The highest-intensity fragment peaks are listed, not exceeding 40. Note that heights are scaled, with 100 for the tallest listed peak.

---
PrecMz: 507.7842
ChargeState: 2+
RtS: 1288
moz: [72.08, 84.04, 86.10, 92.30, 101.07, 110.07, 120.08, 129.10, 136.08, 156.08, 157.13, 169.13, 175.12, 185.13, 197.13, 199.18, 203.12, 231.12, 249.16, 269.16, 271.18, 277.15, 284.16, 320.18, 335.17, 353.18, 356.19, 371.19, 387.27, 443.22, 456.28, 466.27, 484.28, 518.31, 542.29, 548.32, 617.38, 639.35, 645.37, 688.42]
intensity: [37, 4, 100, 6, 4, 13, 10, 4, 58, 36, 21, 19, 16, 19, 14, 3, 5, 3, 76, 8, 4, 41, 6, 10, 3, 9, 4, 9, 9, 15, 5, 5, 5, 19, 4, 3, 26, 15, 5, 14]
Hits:
1) LYVPVSSLH, probability 99%
PTMs: none
Formula: C48H75N11O13
Monoisotopic mass: 1013.5546 Da
Precursor error: -0.7 ppm
Matched intensity: 71%
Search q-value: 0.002
Cleavage: one end was not made by the enzyme
Order not shown by the fragments: L1-Y2
Matched peaks:
72.08 → immonium V
86.10 → immonium L/I
110.07 → immonium H
136.08 → immonium Y
156.08 → y1+
169.13 → internal-VP-CO
197.13 → internal-VP
249.16 → a2+
269.16 → y2+
277.15 → b2+
284.16 → internal-PVS
320.18 → y6++
356.19 → y3+
371.19 → internal-PVSS
443.22 → y4+
484.28 → internal-PVSSL
542.29 → y5+
639.35 → y6+

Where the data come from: The protease used was trypsin. The fragmentation method was HCD.